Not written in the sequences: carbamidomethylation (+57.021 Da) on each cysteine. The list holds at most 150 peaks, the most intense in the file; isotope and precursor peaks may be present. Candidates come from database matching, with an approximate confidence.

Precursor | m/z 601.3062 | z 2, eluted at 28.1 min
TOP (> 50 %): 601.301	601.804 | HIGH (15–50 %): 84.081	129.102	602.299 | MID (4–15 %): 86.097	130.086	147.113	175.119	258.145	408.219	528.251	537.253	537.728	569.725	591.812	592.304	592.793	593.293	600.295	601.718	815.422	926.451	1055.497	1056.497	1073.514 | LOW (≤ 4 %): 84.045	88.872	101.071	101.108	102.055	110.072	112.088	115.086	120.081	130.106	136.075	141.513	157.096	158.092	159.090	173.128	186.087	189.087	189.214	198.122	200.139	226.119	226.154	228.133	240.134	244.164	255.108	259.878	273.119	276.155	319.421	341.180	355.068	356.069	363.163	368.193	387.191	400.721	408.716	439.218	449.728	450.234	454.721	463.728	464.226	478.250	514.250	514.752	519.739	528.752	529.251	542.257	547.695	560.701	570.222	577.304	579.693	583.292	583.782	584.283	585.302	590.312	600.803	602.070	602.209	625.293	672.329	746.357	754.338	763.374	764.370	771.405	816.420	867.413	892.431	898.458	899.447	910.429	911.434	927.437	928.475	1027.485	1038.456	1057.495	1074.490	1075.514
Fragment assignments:
147.113: y1
276.155: y2
439.218: y3
625.293: y4
754.338: y5
910.429: y6
1073.514: y7
537.253: y7++
577.304: b4
763.374: b5
926.451: b6
463.728: b6++
1055.497: b7
528.251: b7++
129.102: y1-H2O
130.086: y1-NH3
258.145: y2-H2O
892.431: y6-H2O
746.357: b5-NH3
454.721: b6-H2O++
1038.456: b7-NH3
519.739: b7-NH3++
101.108: a1
898.458: a6
592.304: parent-H2O++
592.793: parent-NH3++
601.301: parent++
84.045: immonium E-H2O
84.081: immonium K-NH3
102.055: immonium E
112.088: immonium R-NH3
136.075: immonium Y
159.090: immonium W
130.106: y1-H2O isotope
464.226: b6++ isotope
528.752: b7++ isotope
529.251: b7++ 2nd isotope
593.293: parent-NH3++ isotope
601.804: parent++ isotope
911.434: y6 isotope
1056.497: b7 isotope
1057.495: b7 2nd isotope
Peptide candidates: {"KYREWYEK": "99%"}
Precursor error: +4.2 ppm
Matched intensity: 68%
Taxon: Homo sapiens
Order taken from the database: none

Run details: Taxonomy: Homo sapiens. Experimental condition: strain: HEK293T; material: cells. The digestion used trypsin. The spectra were recorded with HCD fragmentation.